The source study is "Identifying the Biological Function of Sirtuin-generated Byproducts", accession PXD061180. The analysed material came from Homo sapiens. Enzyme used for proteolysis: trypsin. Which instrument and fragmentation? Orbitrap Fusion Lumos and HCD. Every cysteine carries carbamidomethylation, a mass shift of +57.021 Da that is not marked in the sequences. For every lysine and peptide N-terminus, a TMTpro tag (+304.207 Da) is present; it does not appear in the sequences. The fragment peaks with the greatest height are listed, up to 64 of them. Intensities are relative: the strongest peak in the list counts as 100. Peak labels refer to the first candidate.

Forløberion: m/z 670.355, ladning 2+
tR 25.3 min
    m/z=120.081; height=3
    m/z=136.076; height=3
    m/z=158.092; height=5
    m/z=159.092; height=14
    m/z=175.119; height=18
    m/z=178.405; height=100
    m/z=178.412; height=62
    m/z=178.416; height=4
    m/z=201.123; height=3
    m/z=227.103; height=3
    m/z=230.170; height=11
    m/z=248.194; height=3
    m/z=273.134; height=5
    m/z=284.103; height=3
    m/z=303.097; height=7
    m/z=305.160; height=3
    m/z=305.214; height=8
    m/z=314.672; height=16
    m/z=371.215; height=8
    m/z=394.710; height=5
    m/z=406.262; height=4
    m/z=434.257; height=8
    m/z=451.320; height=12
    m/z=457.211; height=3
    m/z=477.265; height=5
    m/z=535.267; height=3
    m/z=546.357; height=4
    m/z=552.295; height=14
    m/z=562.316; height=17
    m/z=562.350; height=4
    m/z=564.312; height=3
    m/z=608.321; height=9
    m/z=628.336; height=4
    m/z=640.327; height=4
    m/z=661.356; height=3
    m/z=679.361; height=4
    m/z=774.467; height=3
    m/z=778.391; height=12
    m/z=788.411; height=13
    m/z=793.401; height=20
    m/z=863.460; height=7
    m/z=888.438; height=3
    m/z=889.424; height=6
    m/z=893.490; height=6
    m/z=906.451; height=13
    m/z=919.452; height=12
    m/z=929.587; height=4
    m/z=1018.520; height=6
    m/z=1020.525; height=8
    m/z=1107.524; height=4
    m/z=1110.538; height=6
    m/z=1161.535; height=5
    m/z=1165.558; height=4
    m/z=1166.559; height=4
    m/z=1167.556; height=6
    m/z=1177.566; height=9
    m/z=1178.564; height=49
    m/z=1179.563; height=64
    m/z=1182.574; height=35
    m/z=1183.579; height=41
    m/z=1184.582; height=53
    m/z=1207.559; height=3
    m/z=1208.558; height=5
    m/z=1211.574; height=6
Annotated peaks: {"imm. F": 120.081, "y1-NH3": 158.092, "y1": 175.119, "y2-NH3": 305.160, "intact tag": 305.214, "a1": 406.262, "b1": 434.257, "y4-NH3": 535.267, "y4": 552.295, "b2": 562.316, "y6": 778.391, "b4": 788.411, "y7-H2O": 888.438, "y7-NH3": 889.424, "y7": 906.451, "b5": 919.452, "b6": 1018.520}
ID: EQPEMVFR
Probability: 99%
Modified residues: only the fixed ones
Chemical formula: C53[13C]7H95N13[15N]2O17S
Theoretical neutral mass: 1338.6927 Da
Cleavages seen: 6 of 7
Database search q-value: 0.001
From protein: Protein transport protein Sec24D (SEC24D, O94855)
Residues: 994-1001
Species: Homo sapiens